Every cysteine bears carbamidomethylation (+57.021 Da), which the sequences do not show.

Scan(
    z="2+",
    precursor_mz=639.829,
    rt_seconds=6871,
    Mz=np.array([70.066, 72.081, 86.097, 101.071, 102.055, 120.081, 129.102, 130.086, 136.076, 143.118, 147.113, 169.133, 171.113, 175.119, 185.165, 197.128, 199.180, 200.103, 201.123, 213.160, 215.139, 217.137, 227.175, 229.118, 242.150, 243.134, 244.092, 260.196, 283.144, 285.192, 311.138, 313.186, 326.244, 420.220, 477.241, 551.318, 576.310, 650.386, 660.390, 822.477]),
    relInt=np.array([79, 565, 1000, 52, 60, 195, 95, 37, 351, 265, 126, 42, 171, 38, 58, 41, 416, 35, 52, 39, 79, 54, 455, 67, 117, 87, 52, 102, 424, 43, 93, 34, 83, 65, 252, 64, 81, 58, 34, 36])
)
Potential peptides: {"YFGNFVGTFVK": "probable"}
Modifications: none
Molecular formula: C64H87N13O15
Calculated mass: 1277.6445 Da
Intensity explained: 33%
Cleavages seen: 4 of 10
Protein: NAD(P)H:quinone oxidoreductase, type IV (CNAG_03948, J9VH22)
Protein positions: 194-204
Species: Cryptococcus neoformans
Observed mass: 1277.643 Da
Residues whose order the peaks leave open: Y1-F2, G3-F5, G7-V10
Fragment ions:
| m/z | ion |
|---|---|
| 72.08 | V immonium |
| 120.08 | F immonium |
| 129.10 | y1-H2O+ |
| 130.09 | y1-NH3+ |
| 136.08 | Y immonium |
| 147.11 | y1+ |
| 283.14 | a2+ |
| 311.14 | b2+ |
| 551.32 | y5+ |
| 650.39 | y6+ |

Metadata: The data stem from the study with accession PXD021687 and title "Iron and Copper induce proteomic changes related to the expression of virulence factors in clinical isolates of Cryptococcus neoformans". Organism: Cryptococcus neoformans VNI. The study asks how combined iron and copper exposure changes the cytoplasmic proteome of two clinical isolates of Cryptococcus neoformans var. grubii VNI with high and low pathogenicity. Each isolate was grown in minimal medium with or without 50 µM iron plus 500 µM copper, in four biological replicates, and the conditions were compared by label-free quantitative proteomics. Protein cleavage by trypsin. Tandem mass spectra were obtained on Q Exactive HF.